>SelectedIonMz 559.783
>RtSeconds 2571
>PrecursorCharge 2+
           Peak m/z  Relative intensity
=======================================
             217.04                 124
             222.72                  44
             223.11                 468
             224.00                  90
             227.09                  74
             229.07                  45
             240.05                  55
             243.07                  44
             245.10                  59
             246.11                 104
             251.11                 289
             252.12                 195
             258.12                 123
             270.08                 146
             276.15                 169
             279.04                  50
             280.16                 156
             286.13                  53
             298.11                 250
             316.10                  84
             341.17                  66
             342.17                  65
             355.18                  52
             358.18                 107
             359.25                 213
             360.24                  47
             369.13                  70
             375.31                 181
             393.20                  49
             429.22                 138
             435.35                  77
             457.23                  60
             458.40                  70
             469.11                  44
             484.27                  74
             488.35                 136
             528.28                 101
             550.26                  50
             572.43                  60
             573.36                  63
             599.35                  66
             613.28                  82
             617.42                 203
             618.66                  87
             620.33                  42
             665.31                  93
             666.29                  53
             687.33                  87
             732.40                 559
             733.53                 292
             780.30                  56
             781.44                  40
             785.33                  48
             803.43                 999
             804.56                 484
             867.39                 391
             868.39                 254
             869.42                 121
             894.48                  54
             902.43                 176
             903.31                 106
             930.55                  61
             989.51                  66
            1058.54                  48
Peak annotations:
ion	m/z
y2 +EK	276.15
y3 +V	375.31
y4 +L	488.35
y5 +E	617.42
y6 +D	732.40
y7 +A	803.43
y8 +V	902.43
y9 +S	989.51
b2 +ES	217.04
b3 +V	316.10
y2-18	258.12
y3-17	358.18
y5-18	599.35
y7-18	785.33
b3-18	298.11
b4-18	369.13
b5-18	484.27
b6-18	613.28
a4	359.25
y6 13C	733.53
y7 13C	804.56
y8 13C	903.31
First choice: ESVADELVEK 0.99
Formula: C47H79N11O20 | Intensity explained: 52% | Bond coverage: 8 of 9 | Precursor neutral mass: 1117.551 Da | Stretches of unproven order: E9-K10

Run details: The sample material stems from Arabidopsis thaliana. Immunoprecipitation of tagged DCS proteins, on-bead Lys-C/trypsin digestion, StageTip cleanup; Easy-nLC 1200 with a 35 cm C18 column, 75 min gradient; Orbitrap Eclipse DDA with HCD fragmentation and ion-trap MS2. Recorded for this sample: genotype: DCS5 overexpression (YFP tag); treatment: immunoprecipitation bait DCS5 (YFP tag). Proteins were digested with trypsin. Fragment ions were generated by HCD. Low-resolution MS/MS; allow 0.5 m/z on fragment masses.